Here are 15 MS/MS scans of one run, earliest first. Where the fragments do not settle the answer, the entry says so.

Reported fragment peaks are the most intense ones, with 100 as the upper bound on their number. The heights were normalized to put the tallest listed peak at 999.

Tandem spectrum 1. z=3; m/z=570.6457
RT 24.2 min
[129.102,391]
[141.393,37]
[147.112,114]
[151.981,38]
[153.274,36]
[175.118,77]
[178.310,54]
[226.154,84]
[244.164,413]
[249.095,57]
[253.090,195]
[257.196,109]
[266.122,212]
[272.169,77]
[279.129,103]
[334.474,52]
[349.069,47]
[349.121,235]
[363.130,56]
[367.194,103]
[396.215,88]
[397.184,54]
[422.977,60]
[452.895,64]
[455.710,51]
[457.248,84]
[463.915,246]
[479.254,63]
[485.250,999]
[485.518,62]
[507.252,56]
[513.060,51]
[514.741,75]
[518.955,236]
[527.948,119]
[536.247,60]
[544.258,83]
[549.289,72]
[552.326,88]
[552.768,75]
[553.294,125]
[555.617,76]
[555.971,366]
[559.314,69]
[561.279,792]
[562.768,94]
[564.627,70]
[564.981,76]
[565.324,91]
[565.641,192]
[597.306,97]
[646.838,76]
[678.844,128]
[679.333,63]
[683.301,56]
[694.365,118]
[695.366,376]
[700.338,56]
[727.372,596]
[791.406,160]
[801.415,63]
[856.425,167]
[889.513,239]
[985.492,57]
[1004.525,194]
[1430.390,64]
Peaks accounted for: y1+ +R (175.12), y2+ +P (272.17), y12++ (678.84), y12+++ (452.90), y13++ +P (727.37), y13+++ (485.25), y14++ +K (791.41), y14+++ (527.95), b2+ +KK (257.20), b2++ (129.10), b4++ +PP (226.15), y13-CH4SO++ (695.37), b6-H2O+ (694.37), b9-NH3++ (549.29)
Leading candidate: KKPPM[+15.9949]NSMR[+28.0313]GGLPPR
Estimated probability: 0.20
Other candidates: KKPPMNSM[+15.9949]R[+28.0313]GGLPPR (prob. 0.15); none of these (prob. 0.65)

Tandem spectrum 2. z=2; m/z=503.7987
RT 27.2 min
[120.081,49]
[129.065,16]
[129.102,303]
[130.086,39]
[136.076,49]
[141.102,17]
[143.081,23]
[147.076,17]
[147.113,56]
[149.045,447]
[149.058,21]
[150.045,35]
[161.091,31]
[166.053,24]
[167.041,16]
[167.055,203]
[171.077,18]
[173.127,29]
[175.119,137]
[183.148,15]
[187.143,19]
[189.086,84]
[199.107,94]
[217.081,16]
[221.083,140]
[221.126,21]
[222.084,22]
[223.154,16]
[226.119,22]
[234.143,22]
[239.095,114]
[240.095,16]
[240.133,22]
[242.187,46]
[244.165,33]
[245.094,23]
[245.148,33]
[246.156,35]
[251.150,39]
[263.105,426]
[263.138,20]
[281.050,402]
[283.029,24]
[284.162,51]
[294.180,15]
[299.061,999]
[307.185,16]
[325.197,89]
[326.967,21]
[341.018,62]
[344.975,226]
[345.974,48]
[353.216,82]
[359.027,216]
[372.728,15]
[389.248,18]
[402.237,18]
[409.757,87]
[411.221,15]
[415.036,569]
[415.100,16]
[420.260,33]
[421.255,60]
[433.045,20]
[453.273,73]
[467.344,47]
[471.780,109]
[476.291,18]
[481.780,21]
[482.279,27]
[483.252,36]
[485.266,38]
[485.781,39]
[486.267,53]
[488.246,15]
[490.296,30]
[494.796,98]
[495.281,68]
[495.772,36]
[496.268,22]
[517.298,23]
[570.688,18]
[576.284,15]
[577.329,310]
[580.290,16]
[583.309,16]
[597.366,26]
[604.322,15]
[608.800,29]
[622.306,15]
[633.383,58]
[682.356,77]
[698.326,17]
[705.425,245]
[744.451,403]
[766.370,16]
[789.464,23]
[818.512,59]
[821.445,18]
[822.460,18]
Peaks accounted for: y1+ +R (175.12), y3+ +TL (389.25), y4+ +T (490.30), y5+ +S (577.33), y6+ +K (705.43), y6++ (353.22), y7+ +I (818.51), y7++ (409.76), y8++ +S (453.27), b2+ +TS (189.09), b5+ +IKS (517.30), b2-H2O+ (171.08), b3-H2O+ (284.16), a2+ (161.09), precursor-H2O++ (494.80), precursor-NH3++ (495.28)
Leading candidate: TSIKSTTLR
Estimated probability: 0.99

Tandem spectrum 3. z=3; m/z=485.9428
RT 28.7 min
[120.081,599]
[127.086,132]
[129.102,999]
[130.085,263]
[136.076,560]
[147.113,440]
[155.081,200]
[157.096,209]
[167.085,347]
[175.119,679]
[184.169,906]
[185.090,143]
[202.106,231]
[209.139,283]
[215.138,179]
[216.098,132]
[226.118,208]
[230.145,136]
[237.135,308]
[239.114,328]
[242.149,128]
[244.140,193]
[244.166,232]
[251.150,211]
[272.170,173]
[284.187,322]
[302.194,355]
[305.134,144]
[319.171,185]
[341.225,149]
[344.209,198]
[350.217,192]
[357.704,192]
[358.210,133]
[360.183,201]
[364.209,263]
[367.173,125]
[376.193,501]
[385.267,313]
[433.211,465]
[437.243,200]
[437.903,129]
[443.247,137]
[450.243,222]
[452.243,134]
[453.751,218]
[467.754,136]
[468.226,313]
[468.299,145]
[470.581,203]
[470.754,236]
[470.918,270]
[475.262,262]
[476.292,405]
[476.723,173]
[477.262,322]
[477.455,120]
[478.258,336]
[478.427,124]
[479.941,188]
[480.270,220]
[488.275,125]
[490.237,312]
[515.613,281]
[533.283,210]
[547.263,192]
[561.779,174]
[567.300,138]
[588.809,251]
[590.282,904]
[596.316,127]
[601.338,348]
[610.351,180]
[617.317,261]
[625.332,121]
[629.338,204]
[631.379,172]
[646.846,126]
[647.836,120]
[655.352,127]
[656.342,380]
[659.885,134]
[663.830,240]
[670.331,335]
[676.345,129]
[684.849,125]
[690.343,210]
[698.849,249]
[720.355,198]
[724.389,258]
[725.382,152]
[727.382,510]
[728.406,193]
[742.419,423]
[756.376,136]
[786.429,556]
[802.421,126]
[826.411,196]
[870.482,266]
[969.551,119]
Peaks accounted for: y1+ +K (147.11), y5+ (629.34), y6+ +L (742.42), y7+ +Q (870.48), y8+ +V (969.55), y10++ +LH (610.35), y11++ +V (659.89), b2+ +HV (237.14), b3+ +L (350.22), b4++ +H (244.14), b6++ +VQ (357.70), b11++ (655.35), y1-H2O+ (129.10), y1-NH3+ (130.09), y6-NH3+ (725.38), b11-NH3++ (646.85), a2+ (209.14), precursor-H2O+++ (479.94), precursor-NH3+++ (480.27)
Leading candidate: HVLHVQLNRPN[+0.9840]K
Estimated probability: 0.55
Other candidates: HVLHVQLN[+0.9840]RPNK (prob. 0.40)

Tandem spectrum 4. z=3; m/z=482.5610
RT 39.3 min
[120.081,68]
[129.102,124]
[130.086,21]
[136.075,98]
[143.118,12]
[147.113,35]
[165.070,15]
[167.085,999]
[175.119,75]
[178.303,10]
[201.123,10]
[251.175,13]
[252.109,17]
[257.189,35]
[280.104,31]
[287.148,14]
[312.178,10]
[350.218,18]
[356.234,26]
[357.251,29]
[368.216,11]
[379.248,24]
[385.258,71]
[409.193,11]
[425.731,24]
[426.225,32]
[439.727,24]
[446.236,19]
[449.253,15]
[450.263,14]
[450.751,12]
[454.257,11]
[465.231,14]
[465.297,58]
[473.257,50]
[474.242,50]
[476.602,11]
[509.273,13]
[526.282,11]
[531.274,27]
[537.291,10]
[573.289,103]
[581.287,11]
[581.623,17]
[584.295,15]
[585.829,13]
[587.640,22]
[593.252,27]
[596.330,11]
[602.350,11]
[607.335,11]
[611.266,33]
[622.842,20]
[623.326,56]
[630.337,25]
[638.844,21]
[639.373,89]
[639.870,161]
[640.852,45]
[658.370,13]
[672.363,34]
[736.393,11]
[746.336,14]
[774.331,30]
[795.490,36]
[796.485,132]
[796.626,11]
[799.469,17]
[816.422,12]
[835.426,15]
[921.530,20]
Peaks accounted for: y1+ +R (175.12), y2+ +H (312.18), y3+ +N (426.23), y4+ +F (573.29), y4++ (287.15), y5+ +V (672.36), y6+ +Y (835.43), b2+ +[+27.9949]-NH (280.10), b5+ +PSF (611.27), b6+ +Y (774.33), y3-NH3+ (409.19), b5-H2O+ (593.25), a2+ (252.11), immonium F (120.08), immonium Y (136.08)
Leading candidate: [+27.9949]-NHPSFYVFNHR
Estimated probability: 0.85
Other candidates: none of these (prob. 0.15)

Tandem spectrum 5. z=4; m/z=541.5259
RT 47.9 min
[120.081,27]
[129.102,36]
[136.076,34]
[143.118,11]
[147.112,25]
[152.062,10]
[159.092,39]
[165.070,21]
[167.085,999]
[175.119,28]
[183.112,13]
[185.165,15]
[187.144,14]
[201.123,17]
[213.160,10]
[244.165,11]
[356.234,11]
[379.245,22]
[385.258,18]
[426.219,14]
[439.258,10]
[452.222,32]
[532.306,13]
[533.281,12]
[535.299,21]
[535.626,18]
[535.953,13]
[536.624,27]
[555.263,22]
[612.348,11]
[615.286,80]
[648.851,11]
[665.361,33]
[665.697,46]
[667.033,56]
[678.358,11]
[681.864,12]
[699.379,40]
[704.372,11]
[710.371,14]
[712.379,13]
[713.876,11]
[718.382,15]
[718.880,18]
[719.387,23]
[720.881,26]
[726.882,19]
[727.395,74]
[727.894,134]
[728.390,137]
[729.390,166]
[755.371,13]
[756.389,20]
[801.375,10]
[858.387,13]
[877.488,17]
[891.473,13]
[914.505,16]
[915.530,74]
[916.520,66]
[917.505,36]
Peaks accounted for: y1+ +R (175.12), y3+ +NY (452.22), y4+ +Y (615.29), y5+ +W (801.38), y6+ +G (858.39), b6+ (665.36), b8+ +VI (877.49), b8++ (439.26), b14++ (681.86), immonium Y (136.08), immonium W (159.09)
Leading candidate: GGKHWVVIVAGSNGWYNYR
Estimated probability: 0.90

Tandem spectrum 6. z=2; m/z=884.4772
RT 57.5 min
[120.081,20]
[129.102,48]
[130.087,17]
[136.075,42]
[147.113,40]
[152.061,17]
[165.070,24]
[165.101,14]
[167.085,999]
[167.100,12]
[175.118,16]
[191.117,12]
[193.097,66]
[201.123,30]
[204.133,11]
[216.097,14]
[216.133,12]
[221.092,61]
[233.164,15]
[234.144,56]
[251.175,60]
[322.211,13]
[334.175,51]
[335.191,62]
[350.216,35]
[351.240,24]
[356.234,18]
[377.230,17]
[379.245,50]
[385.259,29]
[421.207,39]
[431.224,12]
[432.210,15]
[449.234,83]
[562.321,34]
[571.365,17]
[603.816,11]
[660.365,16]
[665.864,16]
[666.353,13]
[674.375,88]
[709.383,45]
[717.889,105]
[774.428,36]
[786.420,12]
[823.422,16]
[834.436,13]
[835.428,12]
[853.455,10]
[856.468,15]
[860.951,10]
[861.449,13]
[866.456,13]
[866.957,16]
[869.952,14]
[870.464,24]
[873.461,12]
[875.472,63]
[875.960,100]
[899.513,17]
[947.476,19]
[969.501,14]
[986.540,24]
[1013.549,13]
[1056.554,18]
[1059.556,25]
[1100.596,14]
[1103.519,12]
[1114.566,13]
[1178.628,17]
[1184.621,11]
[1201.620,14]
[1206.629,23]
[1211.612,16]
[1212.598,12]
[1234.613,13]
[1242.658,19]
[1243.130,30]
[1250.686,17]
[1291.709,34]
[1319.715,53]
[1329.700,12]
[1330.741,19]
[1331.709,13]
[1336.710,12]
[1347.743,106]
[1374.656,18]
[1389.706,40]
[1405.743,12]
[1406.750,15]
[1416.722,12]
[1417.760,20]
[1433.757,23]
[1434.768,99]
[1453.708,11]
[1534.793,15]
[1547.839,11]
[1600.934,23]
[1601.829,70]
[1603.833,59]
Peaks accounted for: none
Leading candidate: no reliable match

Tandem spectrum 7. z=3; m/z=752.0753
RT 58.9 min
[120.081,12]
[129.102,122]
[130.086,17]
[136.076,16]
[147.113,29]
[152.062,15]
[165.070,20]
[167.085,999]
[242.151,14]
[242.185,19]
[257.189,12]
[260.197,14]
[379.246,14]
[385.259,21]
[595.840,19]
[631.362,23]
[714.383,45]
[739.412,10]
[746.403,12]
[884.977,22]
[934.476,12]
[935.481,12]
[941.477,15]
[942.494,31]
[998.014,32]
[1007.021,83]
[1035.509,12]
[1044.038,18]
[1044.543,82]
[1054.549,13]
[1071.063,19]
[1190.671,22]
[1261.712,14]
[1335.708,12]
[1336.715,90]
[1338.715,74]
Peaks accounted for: y1+ +K (147.11), y2+ +L (260.20), y18++ (1007.02), b2+ +KL (242.19), b17++ (941.48), b18++ +L (998.01), b19++ +L (1054.55), y1-H2O+ (129.10), y1-NH3+ (130.09), precursor-NH3+++ (746.40), immonium F (120.08), immonium Y (136.08)
Leading candidate: KLYEN[+0.9840]GVTDSLKSNFALLLK
Estimated probability: 0.40
Other candidates: KSLFDDKAVEIEELTYIIK (prob. 0.10); KLYENGVTDSLKSN[+0.9840]FALLLK (prob. 0.05); none of these (prob. 0.45)

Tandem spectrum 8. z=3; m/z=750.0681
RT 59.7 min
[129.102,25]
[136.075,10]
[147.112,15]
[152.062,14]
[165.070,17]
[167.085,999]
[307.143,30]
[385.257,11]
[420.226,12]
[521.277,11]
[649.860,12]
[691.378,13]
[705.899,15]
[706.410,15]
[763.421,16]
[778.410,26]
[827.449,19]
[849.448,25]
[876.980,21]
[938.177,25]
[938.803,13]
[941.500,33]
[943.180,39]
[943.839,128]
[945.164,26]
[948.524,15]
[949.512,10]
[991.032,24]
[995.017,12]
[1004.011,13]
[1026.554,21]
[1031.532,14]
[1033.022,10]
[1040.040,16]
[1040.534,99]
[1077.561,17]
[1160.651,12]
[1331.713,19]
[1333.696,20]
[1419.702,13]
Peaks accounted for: y1+ +K (147.11), y20++ (941.50), b10+ (949.51), y1-H2O+ (129.10)
Leading candidate: VPAPKTSGNPANSARKPGSAGGPK selected as M+2
Estimated probability: 0.55
Other candidates: LELDLHGLREETSAHIERK selected as M+2 (prob. 0.10); none of these (prob. 0.35)

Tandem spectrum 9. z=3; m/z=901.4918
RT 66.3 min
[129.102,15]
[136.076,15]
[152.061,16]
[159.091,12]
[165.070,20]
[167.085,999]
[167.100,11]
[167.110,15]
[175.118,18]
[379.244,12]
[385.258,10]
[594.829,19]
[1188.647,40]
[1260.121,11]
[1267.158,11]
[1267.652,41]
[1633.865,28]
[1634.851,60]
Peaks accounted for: y10+ (1188.65), y10++ (594.83), y1-H2O+ (129.10), immonium Y (136.08)
Leading candidate: KDQVAYLIQQNVIPPFC[+57.0215]NLLTVK selected as M+1
Estimated probability: 0.35
Other candidates: KDQVAYLIQQN[+0.9840]VIPPFC[+57.0215]NLLTVK (prob. 0.05); none of these (prob. 0.60)

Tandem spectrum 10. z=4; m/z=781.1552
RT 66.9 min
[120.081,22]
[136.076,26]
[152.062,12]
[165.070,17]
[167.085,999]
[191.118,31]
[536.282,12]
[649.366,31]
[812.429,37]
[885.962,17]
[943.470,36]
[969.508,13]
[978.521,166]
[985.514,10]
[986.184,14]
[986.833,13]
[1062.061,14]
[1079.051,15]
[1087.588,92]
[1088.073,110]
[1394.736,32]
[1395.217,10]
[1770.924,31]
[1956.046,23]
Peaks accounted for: b5+ (536.28), b6+ +I (649.37), b7+ +Y (812.43), b8+ +M (943.47), immonium Y (136.08)
Leading candidate: HGLEVIYMIELIDKYCVQQLKELESK
Estimated probability: 0.60
Other candidates: none of these (prob. 0.40)

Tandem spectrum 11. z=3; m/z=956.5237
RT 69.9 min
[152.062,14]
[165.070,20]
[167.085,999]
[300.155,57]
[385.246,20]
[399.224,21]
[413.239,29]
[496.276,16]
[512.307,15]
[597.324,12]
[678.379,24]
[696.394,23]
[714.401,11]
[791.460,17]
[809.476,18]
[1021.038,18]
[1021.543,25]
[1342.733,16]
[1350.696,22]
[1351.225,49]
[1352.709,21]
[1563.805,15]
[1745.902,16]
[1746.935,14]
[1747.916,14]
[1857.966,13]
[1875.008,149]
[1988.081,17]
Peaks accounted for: y10++ (597.32), b4+ (385.25), b18-H2O++ (1021.54), b24-H2O++ (1351.23)
Leading candidate: VTAILDKLITM[+15.9949]TINEKQMYPSIQAK selected as M+2
Estimated probability: 0.40
Other candidates: VTAILDKLITMTINEKQM[+15.9949]YPSIQAK selected as M+2 (prob. 0.15); none of these (prob. 0.45)

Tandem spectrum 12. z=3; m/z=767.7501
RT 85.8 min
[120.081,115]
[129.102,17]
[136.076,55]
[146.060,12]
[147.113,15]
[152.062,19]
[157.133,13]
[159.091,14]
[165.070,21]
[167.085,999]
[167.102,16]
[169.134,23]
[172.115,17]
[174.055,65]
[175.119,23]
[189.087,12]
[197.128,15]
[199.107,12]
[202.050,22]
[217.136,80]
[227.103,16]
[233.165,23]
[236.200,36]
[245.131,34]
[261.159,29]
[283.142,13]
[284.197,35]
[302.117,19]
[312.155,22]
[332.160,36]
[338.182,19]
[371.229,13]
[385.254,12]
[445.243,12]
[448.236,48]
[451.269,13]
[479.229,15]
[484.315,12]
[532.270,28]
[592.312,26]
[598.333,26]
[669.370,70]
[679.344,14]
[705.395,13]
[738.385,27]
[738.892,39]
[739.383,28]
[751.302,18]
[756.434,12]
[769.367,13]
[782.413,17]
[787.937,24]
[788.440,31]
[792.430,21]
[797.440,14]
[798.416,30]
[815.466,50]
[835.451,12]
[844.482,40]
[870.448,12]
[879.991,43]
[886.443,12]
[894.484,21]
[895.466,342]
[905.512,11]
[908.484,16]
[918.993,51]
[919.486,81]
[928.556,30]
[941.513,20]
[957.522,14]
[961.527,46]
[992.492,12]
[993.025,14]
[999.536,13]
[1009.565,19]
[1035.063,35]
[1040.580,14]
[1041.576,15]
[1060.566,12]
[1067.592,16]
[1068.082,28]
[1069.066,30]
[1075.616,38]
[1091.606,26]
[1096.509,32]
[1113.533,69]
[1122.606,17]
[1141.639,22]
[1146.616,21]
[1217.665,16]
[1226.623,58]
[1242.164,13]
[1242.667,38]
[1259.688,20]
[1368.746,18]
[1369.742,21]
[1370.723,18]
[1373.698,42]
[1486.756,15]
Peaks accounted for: y1+ +R (175.12), y2+ +Y (338.18), y3+ +L (451.27), y4+ +F (598.33), y5+ +A (669.37), y6+ +E (798.42), y7+ +P (895.47), y7++ (448.24), y8+ +W[+31.9898] (1113.53), y9+ +L (1226.62), y10+ +F (1373.70), y11+ +L (1486.76), b3+ +LGL (284.20), b5+ +IS (484.32), b8+ +PAY (815.47), b9+ +L (928.56), b10+ +F (1075.62), y8-NH3+ (1096.51), internal-PAY (332.16), internal-GLIS (371.23), internal-PAYL (445.24), internal-FLW[+31.9898] (479.23), internal-LFLW[+31.9898] (592.31), internal-PAYLFL (705.40), immonium F (120.08), immonium Y (136.08), immonium W (159.09)
Leading candidate: LGLISPAYLFLW[+31.9898]PEAFLYR
Estimated probability: 0.90

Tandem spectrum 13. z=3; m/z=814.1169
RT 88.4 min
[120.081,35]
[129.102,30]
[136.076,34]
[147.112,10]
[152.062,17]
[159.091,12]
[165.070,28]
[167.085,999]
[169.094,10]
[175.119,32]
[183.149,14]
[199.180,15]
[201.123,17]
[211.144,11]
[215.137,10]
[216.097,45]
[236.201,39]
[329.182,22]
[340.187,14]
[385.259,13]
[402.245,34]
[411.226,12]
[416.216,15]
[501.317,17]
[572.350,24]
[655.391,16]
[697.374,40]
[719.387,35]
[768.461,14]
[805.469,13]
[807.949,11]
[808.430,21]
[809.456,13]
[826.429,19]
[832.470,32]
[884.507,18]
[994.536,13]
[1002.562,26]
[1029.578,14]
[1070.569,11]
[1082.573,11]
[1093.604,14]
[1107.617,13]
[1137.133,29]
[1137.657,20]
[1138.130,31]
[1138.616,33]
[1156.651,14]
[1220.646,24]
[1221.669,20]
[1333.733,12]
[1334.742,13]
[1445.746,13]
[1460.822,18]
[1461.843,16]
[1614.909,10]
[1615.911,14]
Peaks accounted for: y1+ +R (175.12), y4+ +GAV (402.25), y5+ +V (501.32), y6+ +A (572.35), y7+ +M[+15.9949] (719.39), y8+ +L (832.47), y10+ +GL (1002.56), y11+ +W[+31.9898] (1220.65), y12+ +L (1333.73), y15+ +PAL (1614.91), y15++ (807.95), b2+ +SQ (216.10), b3+ +L (329.18), b4+ +S (416.22), b8+ (826.43), b10+ +PA (994.54), b11+ +L (1107.62), y7-CH4SO+ (655.39), y11-CH4SO+ (1156.65), precursor-NH3+++ (808.43), immonium W (159.09), y12+ M+1 (1334.74), y15+ M+1 (1615.91)
Leading candidate: SQLSPLEAPALLW[+31.9898]GLLM[+15.9949]AVGAVR
Estimated probability: 0.90

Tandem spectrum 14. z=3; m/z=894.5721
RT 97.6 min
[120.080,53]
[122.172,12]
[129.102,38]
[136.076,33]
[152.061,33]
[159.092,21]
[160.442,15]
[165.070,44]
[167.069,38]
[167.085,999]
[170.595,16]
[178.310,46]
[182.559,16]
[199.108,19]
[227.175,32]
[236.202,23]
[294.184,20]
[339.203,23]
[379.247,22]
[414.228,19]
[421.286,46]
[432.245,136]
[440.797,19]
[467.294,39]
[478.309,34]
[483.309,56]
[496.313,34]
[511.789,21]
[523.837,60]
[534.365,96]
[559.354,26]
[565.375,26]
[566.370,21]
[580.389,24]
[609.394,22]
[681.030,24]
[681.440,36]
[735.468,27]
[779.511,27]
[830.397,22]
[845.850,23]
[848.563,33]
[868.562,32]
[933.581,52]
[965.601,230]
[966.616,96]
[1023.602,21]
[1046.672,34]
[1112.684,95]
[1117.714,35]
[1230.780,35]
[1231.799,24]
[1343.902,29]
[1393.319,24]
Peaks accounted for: y4+ (432.25), y8+ (868.56), y9+ +P (965.60), y9++ (483.31), y10+ +F (1112.68), b5+ (496.31), b6+ +L (609.39), b8+ +GL (779.51), b12+ (1117.71), b13+ +L (1230.78), y1-H2O+ (129.10), y3-H2O++ (159.09), y4-H2O+ (414.23), b5-H2O+ (478.31), internal-GLPA (339.20), internal-PPLL (421.29), internal-PPLLI (534.37), internal-PAAVLI (565.38), immonium F (120.08)
Leading candidate: IAPTILGLPAAVLIILFPPLLIPTSK
Estimated probability: 0.90

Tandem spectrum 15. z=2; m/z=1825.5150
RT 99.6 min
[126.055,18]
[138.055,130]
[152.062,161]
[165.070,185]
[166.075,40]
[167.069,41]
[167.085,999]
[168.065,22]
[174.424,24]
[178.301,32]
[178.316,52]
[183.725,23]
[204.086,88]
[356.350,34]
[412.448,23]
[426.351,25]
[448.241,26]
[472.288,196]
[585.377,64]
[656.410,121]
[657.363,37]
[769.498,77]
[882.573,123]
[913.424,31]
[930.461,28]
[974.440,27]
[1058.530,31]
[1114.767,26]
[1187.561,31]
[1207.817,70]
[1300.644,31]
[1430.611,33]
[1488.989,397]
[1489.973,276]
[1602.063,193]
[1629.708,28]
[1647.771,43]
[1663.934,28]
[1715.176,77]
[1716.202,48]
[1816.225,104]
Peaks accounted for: y4+ (472.29), y5+ +L (585.38), y6+ +A (656.41), y7+ +I (769.50), y8+ +L (882.57), y11+ +ILV (1207.82), y14+ +PAI (1488.99), y15+ +L (1602.06), y16+ +I (1715.18), y17+ +T (1816.23), b6+ (657.36), b9+ +SDA (930.46), b10+ +Q (1058.53), b11+ +E (1187.56), b15+ (1647.77), b9-NH3+ (913.42), b13-NH3+ (1430.61)
Leading candidate: LTNTNISDAQEMETVWTILPAIILVLIALPSLR selected as M+1
Estimated probability: 0.90

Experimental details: The sample was obtained from Homo sapiens. Digestion protease: trypsin. MS/MS on Orbitrap Fusion Lumos, fragmentation by HCD.